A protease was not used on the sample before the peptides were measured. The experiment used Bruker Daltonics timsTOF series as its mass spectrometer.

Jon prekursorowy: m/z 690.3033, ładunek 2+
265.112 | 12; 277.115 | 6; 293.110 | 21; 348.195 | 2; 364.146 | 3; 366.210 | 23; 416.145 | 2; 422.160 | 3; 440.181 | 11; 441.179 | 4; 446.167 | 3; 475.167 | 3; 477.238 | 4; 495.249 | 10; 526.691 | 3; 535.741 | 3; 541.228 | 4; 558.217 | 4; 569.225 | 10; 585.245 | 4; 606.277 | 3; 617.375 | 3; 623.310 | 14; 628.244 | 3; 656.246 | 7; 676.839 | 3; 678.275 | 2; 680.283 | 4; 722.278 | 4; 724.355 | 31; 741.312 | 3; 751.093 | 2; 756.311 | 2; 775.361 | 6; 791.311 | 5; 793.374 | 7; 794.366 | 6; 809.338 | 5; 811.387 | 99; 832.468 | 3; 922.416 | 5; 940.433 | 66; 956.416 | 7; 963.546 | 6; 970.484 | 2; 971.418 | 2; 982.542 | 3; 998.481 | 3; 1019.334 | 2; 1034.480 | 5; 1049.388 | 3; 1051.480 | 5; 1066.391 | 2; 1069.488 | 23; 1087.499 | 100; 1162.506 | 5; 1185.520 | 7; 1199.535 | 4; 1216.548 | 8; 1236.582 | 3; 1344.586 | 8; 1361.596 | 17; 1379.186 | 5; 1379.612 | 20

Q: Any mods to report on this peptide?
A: No modifications to list.

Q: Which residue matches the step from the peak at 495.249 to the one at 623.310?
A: With a residue mass of 128.059, glutamine (Q) matches the gap of 128.061.

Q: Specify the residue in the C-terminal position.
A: Leucine or isoleucine [L/I].

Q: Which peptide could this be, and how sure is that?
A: YEFESTQEPHL
Conf.: very strong, 99%

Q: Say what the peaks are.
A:
265.112 a2+
277.115 internal EF
293.110 b2+
348.195 y3-H2O+
364.146 internal FES
366.210 y3+
422.160 b3-H2O+
440.181 b3+
441.179 b3+ isotope
477.238 y4-H2O+
495.249 y4+
535.741 y9-NH3++
541.228 a4+
569.225 b4+
606.277 y5-NH3+
623.310 y5+
656.246 b5+
724.355 y6+
793.374 y7-H2O+
794.366 y7-NH3+
811.387 y7+
922.416 y8-H2O+
940.433 y8+
1069.488 y9-H2O+
1087.499 y9+
1199.535 y10-NH3+
1216.548 y10+
1379.612 precursor+

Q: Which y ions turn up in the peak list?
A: y3, y4, y5, y6, y7, y8, y9 and y10.

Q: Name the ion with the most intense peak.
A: That's y9+ at m/z 1087.499, in other words the last 9 residues (FESTQEPHL), charge 1+.

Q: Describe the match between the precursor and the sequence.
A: The calculated value is m/z 690.3093, and the resulting error is -8.7 ppm.